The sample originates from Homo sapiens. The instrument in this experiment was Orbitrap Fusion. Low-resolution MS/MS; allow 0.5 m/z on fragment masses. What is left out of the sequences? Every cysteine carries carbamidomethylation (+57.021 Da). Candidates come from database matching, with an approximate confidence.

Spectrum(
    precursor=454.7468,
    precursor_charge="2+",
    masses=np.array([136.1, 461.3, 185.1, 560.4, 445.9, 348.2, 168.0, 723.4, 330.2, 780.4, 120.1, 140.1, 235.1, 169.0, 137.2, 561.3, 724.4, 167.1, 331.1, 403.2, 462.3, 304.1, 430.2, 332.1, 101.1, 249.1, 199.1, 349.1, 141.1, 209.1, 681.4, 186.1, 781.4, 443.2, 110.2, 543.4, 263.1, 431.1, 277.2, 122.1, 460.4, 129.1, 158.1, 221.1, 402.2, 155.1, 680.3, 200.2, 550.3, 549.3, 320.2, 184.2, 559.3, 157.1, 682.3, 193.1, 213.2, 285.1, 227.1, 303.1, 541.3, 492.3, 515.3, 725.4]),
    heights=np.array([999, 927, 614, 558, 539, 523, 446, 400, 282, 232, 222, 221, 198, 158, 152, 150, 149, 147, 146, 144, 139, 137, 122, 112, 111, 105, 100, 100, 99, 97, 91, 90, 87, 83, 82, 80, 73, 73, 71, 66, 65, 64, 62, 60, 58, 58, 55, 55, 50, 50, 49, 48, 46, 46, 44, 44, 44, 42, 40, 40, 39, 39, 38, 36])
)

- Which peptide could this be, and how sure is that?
  QGYVIYR(+10.01) (99%)

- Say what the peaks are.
  101.1  a1
136.1  immonium Y
158.1  a2
167.1  y1-H2O
185.1  y1
186.1  b2
330.2  y2-H2O
348.2  y2
349.1  b3
430.2  b4-H2O
443.2  y3-H2O
445.9  precursor-H2O^2+
461.3  y3
462.3  y3 isotope
560.4  y4
723.4  y5
780.4  y6
781.4  y6 isotope

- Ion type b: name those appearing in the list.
  b2 and b3.

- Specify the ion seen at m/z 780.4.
  That's y6 at m/z 780.4, in other words the last 6 residues (GYVIYR), charge 1+.